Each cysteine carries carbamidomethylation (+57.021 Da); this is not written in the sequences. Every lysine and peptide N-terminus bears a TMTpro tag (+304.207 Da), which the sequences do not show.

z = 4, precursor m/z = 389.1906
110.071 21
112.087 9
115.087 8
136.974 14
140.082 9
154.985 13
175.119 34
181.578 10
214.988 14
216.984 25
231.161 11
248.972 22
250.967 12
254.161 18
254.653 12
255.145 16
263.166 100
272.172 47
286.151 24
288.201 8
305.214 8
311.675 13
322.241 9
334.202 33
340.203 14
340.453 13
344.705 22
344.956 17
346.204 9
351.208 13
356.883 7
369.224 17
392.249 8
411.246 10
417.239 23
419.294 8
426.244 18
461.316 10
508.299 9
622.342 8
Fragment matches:
y1	175.119
y2	272.172
y4²⁺	263.166
b1	461.316
b1²⁺	231.161
y2-H2O	254.161
y2-NH3	255.145
y3-NH3	411.246
y4-NH3	508.299
y4-NH3²⁺	254.653
y6-H3PO4²⁺	346.204
b3-H3PO4²⁺	334.202
immonium H	110.071
immonium R-NH3	112.087
tag ion	305.214
Likeliest peptide: RHS(+79.97)PS(+79.97)PRPR
How sure: 99%
Molecular formula: C53[13C]7H103N21[15N]2O21P2 | Precursor error: -1.1 ppm | Protein: Serine/arginine repetitive matrix protein 1 (Srrm1, Q52KI8) | Measured neutral mass: 1552.733 Da

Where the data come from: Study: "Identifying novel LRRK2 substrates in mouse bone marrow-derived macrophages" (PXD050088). Organism(s): Mus musculus. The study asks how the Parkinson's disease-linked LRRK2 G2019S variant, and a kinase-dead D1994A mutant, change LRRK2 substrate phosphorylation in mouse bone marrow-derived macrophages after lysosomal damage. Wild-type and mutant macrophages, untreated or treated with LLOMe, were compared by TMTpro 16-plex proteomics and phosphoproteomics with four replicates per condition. Conditions of this sample: material: bone marrow-derived macrophages. enzyme=trypsin. Acquisition details: instrument Orbitrap Eclipse, fragmentation HCD.